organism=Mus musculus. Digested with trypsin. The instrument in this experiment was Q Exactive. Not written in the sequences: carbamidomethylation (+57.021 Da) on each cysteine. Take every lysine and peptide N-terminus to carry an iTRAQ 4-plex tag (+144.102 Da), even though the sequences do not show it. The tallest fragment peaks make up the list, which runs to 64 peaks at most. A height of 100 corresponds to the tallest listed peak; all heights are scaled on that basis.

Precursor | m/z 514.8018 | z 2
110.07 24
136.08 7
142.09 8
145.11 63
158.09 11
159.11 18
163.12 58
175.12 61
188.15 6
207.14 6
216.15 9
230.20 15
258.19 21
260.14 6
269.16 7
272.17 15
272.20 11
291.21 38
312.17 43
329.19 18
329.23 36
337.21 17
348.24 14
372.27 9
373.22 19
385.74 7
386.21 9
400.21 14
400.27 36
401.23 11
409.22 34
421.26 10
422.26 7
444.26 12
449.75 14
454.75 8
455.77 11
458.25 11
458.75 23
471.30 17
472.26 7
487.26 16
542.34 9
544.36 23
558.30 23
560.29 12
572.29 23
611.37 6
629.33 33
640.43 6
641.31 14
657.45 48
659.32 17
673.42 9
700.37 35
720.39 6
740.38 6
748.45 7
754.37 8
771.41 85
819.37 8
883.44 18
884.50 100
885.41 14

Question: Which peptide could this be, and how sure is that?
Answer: LAAAASAPGR
ID confidence: almost certain
Other contenders: none found

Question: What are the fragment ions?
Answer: 771.41 (y9); 145.11 (whole tag); 175.12 (y1); 312.17 (y3-NH3); 400.27 (b3); 329.23 (b2); 700.37 (y8); 629.33 (y7); 558.30 (y6); 258.19 (b1); 329.19 (y3); 471.30 (b4); 487.26 (y5); 230.20 (a1); 158.09 (y1-NH3); 542.34 (b5); 372.27 (a3); 611.37 (b6-H2O)

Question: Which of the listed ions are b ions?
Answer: b1, b2, b3, b4 and b5.